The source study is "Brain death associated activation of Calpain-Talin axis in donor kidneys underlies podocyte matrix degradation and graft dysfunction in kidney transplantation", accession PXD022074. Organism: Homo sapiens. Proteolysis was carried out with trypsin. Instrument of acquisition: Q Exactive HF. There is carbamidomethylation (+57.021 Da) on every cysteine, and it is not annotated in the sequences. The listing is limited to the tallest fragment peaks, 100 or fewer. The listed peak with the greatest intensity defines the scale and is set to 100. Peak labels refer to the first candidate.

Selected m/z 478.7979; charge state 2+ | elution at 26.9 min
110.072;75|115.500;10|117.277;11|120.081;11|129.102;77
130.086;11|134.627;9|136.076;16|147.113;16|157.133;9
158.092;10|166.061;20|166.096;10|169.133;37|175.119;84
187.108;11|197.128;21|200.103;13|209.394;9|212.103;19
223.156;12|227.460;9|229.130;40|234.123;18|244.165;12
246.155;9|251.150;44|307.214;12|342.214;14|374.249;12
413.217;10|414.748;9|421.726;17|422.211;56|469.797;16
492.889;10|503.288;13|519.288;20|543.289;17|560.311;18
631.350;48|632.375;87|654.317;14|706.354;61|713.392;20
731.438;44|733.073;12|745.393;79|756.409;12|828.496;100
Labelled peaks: {"175.119": "y1+", "246.155": "y2+", "519.288": "y5+", "632.375": "y6+", "731.438": "y7+", "828.496": "y8+", "414.748": "y8++", "158.092": "y1-NH3+", "229.130": "y2-NH3+", "307.214": "b3-H2O+", "469.797": "p-H2O++"}
Assignment: KPVLSVSAR
Match confidence: high, 99%
Mods: none; Precursor mass error: -0.2 ppm; Bond coverage: 6 of 8; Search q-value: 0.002; Taxon: Homo sapiens; Stretches of unproven order: S5-S7